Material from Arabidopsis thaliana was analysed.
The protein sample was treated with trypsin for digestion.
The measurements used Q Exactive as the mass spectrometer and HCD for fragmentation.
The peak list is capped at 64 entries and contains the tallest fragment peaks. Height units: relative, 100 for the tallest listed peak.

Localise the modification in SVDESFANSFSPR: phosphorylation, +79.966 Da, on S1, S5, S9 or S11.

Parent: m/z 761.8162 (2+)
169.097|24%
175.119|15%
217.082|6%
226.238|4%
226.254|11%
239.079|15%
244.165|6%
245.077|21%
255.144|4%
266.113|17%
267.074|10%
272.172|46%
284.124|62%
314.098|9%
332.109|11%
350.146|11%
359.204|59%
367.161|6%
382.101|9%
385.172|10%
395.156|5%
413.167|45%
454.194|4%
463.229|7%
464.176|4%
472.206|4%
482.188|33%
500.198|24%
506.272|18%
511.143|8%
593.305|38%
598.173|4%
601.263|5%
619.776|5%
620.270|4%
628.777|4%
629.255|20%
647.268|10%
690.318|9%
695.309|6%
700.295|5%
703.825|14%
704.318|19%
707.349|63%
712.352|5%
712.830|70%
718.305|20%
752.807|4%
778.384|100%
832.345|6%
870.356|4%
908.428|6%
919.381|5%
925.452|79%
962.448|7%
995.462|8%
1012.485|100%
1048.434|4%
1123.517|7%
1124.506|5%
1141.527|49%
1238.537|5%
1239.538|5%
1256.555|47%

site: S1 | peptide: S(ph)VDESFANSFSPR. Evidence: y9 at 1012.485, y10 at 1141.527 and y11 at 1256.555. Fits S1. Does not fit S5. Checked against y7 at 778.384, y8 at 925.452 and y9 at 1012.485: S1 fits, no fit for S9. Modification at S1 explains y7 at 778.384, y8 at 925.452 and y9 at 1012.485; modification at S11 does not.

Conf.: 0.99
Assigned peaks: b2-H3PO4 (169.097) | y1 (175.119) | int. ES (217.082) | a2 (239.079) | int. DE (245.077) | y2-NH3 (255.144) | b2 (267.074) | y2 (272.172) | b3-H3PO4 (284.124) | int. DES-H2O (314.098) | int. DES (332.109) | y3 (359.204) | b3 (382.101) | b4-H3PO4 (413.167) | y8++ (463.229) | b5-H3PO4 (500.198) | y4 (506.272) | b4 (511.143) | y5 (593.305) | b5 (598.173) | y11-H2O++ (619.776) | y11-NH3++ (620.270) | y11++ (628.777) | b6-H3PO4 (647.268) | y6-NH3 (690.318) | y6 (707.349) | precursor-H3PO4++ (712.830) | b7-H3PO4 (718.305) | precursor-H2O++ (752.807) | y7 (778.384) | b8-H3PO4 (832.345) | y8-NH3 (908.428) | b9-H3PO4 (919.381) | y8 (925.452) | y9-NH3 (995.462) | y9 (1012.485) | y10-H2O (1123.517) | y10-NH3 (1124.506) | y10 (1141.527) | y11-H2O (1238.537) | y11-NH3 (1239.538) | y11 (1256.555)